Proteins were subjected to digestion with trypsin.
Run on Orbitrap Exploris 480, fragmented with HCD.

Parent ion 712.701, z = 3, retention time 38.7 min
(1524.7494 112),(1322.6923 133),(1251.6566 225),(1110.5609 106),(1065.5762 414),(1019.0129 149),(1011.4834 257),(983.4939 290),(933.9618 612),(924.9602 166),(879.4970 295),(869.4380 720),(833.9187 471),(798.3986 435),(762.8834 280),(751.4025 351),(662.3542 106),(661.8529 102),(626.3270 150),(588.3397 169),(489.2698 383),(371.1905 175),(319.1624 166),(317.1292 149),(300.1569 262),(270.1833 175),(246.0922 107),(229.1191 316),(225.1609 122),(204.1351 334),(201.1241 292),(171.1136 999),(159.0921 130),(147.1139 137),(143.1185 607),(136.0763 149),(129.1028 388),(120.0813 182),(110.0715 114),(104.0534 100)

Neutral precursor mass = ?
The expression (m/z − 1.00728) × 3 evaluates to 2135.081 Da.

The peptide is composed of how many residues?
Residues: 20.

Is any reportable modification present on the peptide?
None to report.

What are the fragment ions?
129.1028 y1-H2O; 136.0763 Imm-Y; 143.1185 a2; 147.1139 y1; 159.0921 Imm-W; 171.1136 b2; 201.1241 internal-VE-CO; 204.1351 y2; 229.1191 internal-VE; 270.1833 b3; 300.1569 internal-AVE; 319.1624 y3; 489.2698 y5; 588.3397 y6; 626.3270 y10^2; 661.8529 y11^2; 662.3542 y11^2 iso1; 751.4025 y7; 762.8834 y13^2; 798.3986 y14^2; 833.9187 y15^2; 869.4380 y16^2; 879.4970 y8; 924.9602 y17-H2O^2; 933.9618 y17^2; 983.4939 y18^2; 1019.0129 y19^2; 1065.5762 y9; 1251.6566 y10; 1322.6923 y11; 1524.7494 y13

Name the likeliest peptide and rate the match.
VAVEAAASDAWWKYVGLDGK
Probability: 99%